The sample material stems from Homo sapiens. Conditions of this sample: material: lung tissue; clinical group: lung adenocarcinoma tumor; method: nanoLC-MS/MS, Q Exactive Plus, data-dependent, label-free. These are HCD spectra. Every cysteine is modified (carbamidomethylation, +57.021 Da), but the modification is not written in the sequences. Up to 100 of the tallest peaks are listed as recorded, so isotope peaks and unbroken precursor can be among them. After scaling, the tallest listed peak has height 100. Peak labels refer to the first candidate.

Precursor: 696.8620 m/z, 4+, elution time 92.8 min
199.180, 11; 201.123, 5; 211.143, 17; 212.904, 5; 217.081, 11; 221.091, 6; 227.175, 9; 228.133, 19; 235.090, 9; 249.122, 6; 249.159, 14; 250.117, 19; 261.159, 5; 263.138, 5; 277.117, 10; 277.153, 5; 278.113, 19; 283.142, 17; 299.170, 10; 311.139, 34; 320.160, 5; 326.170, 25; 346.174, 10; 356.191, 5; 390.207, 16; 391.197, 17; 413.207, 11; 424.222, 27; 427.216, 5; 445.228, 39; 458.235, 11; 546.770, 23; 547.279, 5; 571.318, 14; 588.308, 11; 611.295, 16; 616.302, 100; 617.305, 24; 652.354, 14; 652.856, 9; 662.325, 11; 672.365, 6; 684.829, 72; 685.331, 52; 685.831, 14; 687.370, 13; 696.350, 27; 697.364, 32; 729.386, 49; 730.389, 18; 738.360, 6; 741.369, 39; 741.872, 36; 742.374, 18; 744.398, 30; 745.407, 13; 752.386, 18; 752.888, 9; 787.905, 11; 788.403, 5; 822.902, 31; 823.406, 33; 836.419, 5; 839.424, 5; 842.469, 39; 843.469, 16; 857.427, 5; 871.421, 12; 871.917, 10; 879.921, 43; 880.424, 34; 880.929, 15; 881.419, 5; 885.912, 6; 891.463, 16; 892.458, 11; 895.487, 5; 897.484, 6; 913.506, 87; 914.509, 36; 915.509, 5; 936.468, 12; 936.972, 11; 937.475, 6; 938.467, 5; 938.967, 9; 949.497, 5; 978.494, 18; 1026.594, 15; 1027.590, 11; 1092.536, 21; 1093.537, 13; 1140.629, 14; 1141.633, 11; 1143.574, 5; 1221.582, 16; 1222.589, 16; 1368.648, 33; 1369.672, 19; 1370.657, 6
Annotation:
y6 616.302
b10 913.506
y12^2+ 684.829
y12^2+ M+1 685.331
b8 729.386
y15^2+ 879.921
y13^2+ 741.369
b9 842.469
b10 M+1 914.509
y13^2+ M+1 741.872
y15^2+ M+1 880.424
y14^2+ M+1 823.406
y12 1368.648
y14^2+ 822.902
y7 744.398
int. YIF 424.222
y6 M+1 617.305
y10^2+ 546.770
y10 1092.536
int. LN 228.133
int. NY-28 250.117
int. NY 278.113
b8 M+1 730.389
y9 978.494
y13^2+ M+2 742.374
int. LNY 391.197
y8 891.463
y11 1221.582
y11^2+ 611.295
b9 M+1 843.469
y4 390.207
y11 M+1 1222.589
b11 1026.594
y15^2+ M+2 880.929
b13^2+ 652.354
y12^2+ M+2 685.831
b12 1140.629
b6 571.318
int. YI-28 249.159
y7 M+1 745.407
y10 M+1 1093.537
y16^2+ 936.468
b5 458.235
b11 M+1 1027.590
y16^2+ M+1 936.972
b12 M+1 1141.633
int. FE 277.117
int. ALN 299.170
b13^2+ M+1 652.856
b18-17^2+ 938.967
int. FE-28 249.122
b7 672.365
y16^2+ M+2 937.475
b8-18^2+ 356.191
int. IF 261.159
b10 M+2 915.509
int. YI 277.153
Call: KGGNTLTGLALNYIFENSFKPEAGSR
Confidence in the match: 99%
Close rivals: none
Formula: C124H194N34O39
Calculated monoisotopic mass: 2783.4242 Da
Matched intensity: 73%
Bond coverage: 17 of 25
Organism: Homo sapiens